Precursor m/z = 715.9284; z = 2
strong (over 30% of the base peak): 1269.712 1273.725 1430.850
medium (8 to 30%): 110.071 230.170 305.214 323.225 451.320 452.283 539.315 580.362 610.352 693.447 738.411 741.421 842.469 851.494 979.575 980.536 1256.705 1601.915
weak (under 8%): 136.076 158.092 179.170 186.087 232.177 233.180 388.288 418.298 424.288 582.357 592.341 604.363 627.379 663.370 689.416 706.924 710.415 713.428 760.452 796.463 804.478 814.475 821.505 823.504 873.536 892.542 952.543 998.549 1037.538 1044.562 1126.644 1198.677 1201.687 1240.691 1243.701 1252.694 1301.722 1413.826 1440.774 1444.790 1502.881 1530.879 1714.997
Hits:
- (tmtpro)-FSAQLEK(tmtpro), very high, 99%
Intensity explained: 49% | Backbone bonds with an ion: 6 of 6 | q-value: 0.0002 | From protein: Glycogen phosphorylase, brain form (Pygb, P53534) | Location: 546-552 | Protein's organism: Rattus norvegicus
Identified fragments: 305.214 -> tag ion, 424.288 -> a1, 451.320 -> y1, 452.283 -> b1, 539.315 -> b2, 580.362 -> y2, 582.357 -> a3, 592.341 -> b3-H2O, 610.352 -> b3, 693.447 -> y3, 706.924 -> prec-H2O^2, 710.415 -> a4, 738.411 -> b4, 804.478 -> y4-NH3, 821.505 -> y4, 823.504 -> a5, 851.494 -> b5, 892.542 -> y5, 952.543 -> a6, 979.575 -> y6, 980.536 -> b6, 1430.850 -> prec

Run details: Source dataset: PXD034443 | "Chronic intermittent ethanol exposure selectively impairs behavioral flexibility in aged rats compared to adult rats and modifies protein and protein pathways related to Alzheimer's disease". The biological material was derived from Rattus norvegicus. Experimental condition: material: hippocampus; time: aged (70 weeks old at start); tmt mix: ethanol gavage and water gavage rats; fraction: 11. The peptides come from proteins digested with trypsin. Acquisition instrument: Q Exactive HF.